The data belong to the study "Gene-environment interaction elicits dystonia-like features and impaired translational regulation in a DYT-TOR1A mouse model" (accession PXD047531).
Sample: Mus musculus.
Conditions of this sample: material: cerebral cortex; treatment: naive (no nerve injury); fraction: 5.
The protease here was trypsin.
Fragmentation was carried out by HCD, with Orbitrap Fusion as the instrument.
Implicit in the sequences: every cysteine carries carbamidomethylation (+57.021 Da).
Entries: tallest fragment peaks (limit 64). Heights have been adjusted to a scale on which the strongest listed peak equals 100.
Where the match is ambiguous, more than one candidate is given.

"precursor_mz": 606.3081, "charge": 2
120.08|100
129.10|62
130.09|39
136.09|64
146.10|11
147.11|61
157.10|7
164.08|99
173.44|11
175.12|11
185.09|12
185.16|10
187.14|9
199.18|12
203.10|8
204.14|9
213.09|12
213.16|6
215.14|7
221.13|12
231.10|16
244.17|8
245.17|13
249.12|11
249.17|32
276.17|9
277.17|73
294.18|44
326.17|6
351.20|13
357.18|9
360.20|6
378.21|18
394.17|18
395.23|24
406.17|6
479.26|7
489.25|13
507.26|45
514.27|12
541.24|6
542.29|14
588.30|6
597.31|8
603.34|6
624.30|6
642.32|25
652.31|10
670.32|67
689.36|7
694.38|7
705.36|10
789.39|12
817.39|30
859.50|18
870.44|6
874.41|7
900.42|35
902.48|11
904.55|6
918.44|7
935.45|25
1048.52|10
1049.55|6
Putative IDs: {"(+26)-HLTEYFTFK": 0.90}
Matched intensity: 76%; Cleavages seen: 8 of 8
Peaks accounted for:
ion	m/z
y1	147.11
y2	294.18
y3	395.23
y4	542.29
y5	705.36
y7	935.45
y8	1048.52
b1	164.08
b2	277.17
b3	378.21
b4	507.26
b5	670.32
b6	817.39
b7	918.44
y1-H2O	129.10
y1-NH3	130.09
y2-H2O	276.17
b3-H2O	360.20
b4-H2O	489.25
b5-H2O	652.31
b7-H2O	900.42
a1	136.09
a2	249.17
a5	642.32
a6	789.39
precursor-H2O(2+)	597.31
LT-CO internal	187.14
LT internal	215.14
FT-CO internal	221.13
FT internal	249.12
immonium F	120.08